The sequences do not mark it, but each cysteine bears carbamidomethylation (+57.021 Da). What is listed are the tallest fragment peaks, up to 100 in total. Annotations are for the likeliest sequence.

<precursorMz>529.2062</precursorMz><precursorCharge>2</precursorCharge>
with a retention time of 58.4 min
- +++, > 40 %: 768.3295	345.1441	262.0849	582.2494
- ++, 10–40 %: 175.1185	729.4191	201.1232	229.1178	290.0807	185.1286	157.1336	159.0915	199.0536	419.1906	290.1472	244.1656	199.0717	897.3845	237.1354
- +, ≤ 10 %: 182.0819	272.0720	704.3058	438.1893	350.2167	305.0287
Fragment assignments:
- 175.1185: y1
- 290.1472: y2
- 419.1906: y3
- 582.2494: y4
- 768.3295: y5
- 897.3845: y6
- 290.0807: b2
- 272.0720: b2-H2O
- 262.0849: a2
- 159.0915: W immonium
Proposed peptides:
1. CEWYEDR, near certain
Chemical formula: C45H60N12O16S
Monoisotopic mass: 1056.3971 Da
Matched intensity: 53%
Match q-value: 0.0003
Precursor neutral mass: 1056.398 Da

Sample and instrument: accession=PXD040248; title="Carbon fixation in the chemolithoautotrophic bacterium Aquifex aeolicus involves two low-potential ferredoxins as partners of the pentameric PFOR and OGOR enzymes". organism=Aquifex aeolicus. Experimental condition: strain: VF5; material: cells; medium: SME mineral medium with H2/CO2 and thiosulfate; time: late exponential phase; extract: soluble fraction. Proteolytic enzyme: trypsin. These are HCD spectra acquired on Q Exactive.